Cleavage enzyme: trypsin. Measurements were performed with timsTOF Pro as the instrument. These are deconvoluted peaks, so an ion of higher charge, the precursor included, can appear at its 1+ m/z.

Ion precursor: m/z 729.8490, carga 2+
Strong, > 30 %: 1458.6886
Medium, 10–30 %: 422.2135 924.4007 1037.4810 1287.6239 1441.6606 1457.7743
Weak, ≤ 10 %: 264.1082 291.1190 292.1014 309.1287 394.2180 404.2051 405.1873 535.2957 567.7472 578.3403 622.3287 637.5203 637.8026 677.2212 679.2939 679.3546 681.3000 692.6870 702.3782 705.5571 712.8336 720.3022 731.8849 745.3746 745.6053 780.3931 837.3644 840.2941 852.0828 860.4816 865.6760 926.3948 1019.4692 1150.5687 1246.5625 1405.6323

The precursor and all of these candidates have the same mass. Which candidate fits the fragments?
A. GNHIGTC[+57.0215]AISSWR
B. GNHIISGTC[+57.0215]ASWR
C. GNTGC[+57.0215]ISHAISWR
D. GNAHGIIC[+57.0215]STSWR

Answer: B, GNHIISGTC[+57.0215]ASWR. The b and y ions that match come to 5 for A, 12 for B, 1 for C and 1 for D.

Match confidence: very strong, 99%
Interpreted peaks: y5 (679.2939), y7 (837.3644), y8 (924.4007), y9 (1037.4810), y10 (1150.5687), y11 (1287.6239), b3 (309.1287), b4 (422.2135), b5 (535.2957), b6 (622.3287), b7 (679.3546), b8 (780.3931), y9-H2O (1019.4692), b3-H2O (291.1190), b3-NH3 (292.1014), b4-H2O (404.2051), b4-NH3 (405.1873), a4 (394.2180), precursor (1458.6886)